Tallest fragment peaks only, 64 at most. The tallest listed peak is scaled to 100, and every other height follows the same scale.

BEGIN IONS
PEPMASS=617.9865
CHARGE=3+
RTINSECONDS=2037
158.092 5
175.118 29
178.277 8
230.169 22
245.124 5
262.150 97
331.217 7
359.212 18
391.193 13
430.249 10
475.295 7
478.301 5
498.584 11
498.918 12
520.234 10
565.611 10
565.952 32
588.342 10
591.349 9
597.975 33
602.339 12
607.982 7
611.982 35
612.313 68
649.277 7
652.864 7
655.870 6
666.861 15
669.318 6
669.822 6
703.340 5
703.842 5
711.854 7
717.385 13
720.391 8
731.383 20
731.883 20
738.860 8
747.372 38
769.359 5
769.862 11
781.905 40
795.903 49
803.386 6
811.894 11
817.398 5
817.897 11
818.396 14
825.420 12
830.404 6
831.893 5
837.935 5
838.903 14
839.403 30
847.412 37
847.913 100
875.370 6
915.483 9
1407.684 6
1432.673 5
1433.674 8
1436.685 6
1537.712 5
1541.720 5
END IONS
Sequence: [TMT6plex]-EAPK[TMT6plex]APEEEESR with a sodium ion in place of a proton (+21.982 Da) (unlocalised)
Conf.: strong, 90%
Neutral mass: 1850.938 Da
Assignments:
158.092  y1-NH3
175.118  y1
230.169  tag ion
245.124  y2-NH3
262.150  y2
331.217  a1
359.212  b1
391.193  y3
430.249  b2
478.301  b5^2
498.584  y11^3
498.918  y11^3 isotope
520.234  y4
591.349  b7^2
611.982  precursor-H2O^3
612.313  precursor-NH3^3
666.861  b8^2
703.340  y10-NH3^2
703.842  y10-NH3^2 isotope
711.854  y10^2
731.383  b9^2
731.883  b9^2 isotope
738.860  y11-NH3^2
747.372  y11^2
795.903  b10^2

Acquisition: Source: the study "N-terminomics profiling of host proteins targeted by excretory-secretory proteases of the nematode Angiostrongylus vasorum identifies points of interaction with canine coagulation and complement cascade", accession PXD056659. Species listed for the study: Canis lupus familiaris and Angiostrongylus vasorum. Experimental condition: material: serum; health: healthy; tmt channels: Angiostrongylus vasorum ESP-treated and PBS control, 5 dogs each; extract: post-polymer N-terminal peptides (TAILS). Peptides were produced with trypsin as the protease. Spectra from Orbitrap Fusion Lumos, fragmentation method HCD.